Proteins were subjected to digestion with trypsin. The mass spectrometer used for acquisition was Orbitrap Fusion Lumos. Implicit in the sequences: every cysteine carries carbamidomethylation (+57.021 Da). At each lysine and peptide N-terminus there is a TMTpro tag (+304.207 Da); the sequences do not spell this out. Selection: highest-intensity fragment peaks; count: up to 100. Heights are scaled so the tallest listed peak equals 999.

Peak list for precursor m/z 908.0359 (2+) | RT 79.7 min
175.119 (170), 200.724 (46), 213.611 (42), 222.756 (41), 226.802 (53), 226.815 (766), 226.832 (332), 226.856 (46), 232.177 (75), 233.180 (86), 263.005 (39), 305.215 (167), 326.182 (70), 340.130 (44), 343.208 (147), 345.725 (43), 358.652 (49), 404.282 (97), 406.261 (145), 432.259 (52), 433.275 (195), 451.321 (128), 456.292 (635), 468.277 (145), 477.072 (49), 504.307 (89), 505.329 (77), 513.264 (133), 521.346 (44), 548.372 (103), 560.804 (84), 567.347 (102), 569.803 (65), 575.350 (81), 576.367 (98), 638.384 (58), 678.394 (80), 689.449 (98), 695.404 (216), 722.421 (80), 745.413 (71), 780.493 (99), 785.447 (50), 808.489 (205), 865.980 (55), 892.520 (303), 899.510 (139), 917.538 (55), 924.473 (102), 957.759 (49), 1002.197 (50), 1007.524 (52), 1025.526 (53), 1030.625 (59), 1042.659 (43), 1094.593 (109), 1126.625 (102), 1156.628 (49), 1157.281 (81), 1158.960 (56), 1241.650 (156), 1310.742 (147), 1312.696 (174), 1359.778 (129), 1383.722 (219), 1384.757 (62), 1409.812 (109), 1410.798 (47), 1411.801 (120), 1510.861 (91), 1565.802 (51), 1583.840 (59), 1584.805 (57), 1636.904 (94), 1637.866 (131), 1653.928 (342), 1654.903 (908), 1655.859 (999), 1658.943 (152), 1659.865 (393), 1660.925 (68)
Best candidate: TVALNNITLDIPAR
Assignment confidence: 0.99
Theoretical neutral mass: 1814.0586 Da; Share of listed intensity explained: 21%; Bonds covered: 9 of 13; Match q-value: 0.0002; Order not fixed by the main ion series: T8-D10, P12-A13
Assigned peaks: 175.119 [y1 +R], 343.208 [y3 +PA], 456.292 [y4 +I], 785.447 [y7 +TLD], 1126.625 [y10 +NNI], 1310.742 [y12 +AL], 1409.812 [y13 +V], 406.261 [b1 +T], 505.329 [b2 +V], 576.367 [b3 +A], 689.449 [b4 +L], 917.538 [b6 +NN], 1030.625 [b7 +I], 1359.778 [b10 +TLD], 326.182 [y3-NH3], 548.372 [a3], 305.215 [intact tag]
Further peaks fit a co-eluting peptide: QAAFSDTIFVVGTR [z=2] - 432.259 [y4], 504.307 [b2], 575.350 [b3], 678.394 [y6], 892.520 [y8], 924.473 [b6], 1025.526 [b7], 1241.650 [y11], 1383.722 [y13]